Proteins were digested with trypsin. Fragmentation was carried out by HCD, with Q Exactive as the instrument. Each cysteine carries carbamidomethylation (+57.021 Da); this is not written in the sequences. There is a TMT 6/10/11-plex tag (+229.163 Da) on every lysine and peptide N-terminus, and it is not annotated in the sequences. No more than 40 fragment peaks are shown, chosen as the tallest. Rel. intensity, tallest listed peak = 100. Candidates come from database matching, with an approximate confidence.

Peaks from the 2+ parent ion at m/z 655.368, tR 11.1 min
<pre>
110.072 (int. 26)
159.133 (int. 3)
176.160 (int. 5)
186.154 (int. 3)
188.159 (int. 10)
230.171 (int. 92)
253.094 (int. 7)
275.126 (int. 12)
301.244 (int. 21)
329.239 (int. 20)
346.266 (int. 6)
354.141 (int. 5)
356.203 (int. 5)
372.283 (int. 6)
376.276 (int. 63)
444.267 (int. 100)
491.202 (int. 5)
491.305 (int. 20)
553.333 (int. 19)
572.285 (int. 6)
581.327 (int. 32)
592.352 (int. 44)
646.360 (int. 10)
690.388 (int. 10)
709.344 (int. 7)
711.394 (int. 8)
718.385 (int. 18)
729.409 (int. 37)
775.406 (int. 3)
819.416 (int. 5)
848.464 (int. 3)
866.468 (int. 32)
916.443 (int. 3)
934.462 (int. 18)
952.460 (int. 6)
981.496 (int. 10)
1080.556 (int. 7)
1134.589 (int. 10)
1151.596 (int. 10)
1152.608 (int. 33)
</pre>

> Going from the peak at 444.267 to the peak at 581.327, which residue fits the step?
The spacing of 137.060 matches histidine (H), whose residue mass is 137.059.

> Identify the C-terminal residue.
Lysine, K.

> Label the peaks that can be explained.
mz,ion
444.267,b2
230.171,intact tag
376.276,y1
592.352,y3
729.409,y4
866.468,y5
581.327,b3
110.072,immonium H
301.244,a1
491.305,y2
329.239,b1
553.333,a3
934.462,b6
718.385,b4
275.126,int. HH
646.360,prec-H2O²⁺
981.496,y6
690.388,a4
711.394,y4-H2O
253.094,int. DH
356.203,y4-H2O²⁺
491.202,int. DHHT
354.141,int. HTD
848.464,y5-H2O
916.443,b6-H2O

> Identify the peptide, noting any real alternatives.
VDHHTDK
Chance of being right: 0.99
Runners-up: n/a

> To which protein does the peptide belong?
Coagulation factor XIII A chain (F13A1, P00488), residues 63 to 69.

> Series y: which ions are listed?
y1, y2, y3, y4, y5 and y6.